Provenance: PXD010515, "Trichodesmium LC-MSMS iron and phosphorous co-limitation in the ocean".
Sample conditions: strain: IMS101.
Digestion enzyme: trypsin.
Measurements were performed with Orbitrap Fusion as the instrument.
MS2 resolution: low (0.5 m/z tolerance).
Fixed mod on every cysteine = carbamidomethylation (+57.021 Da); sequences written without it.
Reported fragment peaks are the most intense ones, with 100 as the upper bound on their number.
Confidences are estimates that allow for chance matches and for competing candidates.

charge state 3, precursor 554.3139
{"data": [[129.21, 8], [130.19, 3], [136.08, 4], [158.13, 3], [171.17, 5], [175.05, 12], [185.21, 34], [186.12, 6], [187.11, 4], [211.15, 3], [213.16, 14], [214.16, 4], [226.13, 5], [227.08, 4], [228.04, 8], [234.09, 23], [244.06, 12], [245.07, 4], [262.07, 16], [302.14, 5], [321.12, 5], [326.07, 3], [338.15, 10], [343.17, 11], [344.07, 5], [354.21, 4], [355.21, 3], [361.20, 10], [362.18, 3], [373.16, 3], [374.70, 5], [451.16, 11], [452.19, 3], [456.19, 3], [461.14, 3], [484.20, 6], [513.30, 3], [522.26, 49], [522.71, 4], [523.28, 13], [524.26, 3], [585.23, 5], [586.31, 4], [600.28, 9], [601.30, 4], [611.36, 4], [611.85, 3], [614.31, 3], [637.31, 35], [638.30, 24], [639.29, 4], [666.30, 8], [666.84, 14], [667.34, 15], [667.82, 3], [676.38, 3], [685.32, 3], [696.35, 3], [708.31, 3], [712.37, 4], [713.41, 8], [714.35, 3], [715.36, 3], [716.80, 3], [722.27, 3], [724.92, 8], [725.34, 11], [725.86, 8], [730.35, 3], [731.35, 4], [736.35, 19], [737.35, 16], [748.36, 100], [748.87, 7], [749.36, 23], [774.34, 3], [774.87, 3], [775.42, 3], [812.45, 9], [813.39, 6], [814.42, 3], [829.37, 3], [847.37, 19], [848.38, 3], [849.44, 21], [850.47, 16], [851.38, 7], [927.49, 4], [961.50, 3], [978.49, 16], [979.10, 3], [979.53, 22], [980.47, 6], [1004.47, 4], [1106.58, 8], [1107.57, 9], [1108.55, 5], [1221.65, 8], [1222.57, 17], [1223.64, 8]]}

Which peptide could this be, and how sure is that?
IVVQDKELVDALYR
Estimated probability: 0.99

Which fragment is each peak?
- imm(Y), 136.08
- y1, 175.05
- a2, 185.21
- b2, 213.16
- y4^2, 262.07
- y2-NH3, 321.12
- y2, 338.15
- y3, 451.16
- y3 M+1, 452.19
- y4, 522.26
- y10^2, 611.36
- y5, 637.31
- b6-NH3 or y11-H2O^2, 666.30
- y12^2, 725.34
- y6, 736.35
- y13^2, 774.34
- b7, 812.45
- b7 M+1, 813.39
- y7, 849.44
- y8, 978.49
- y9, 1106.58
- y10, 1221.65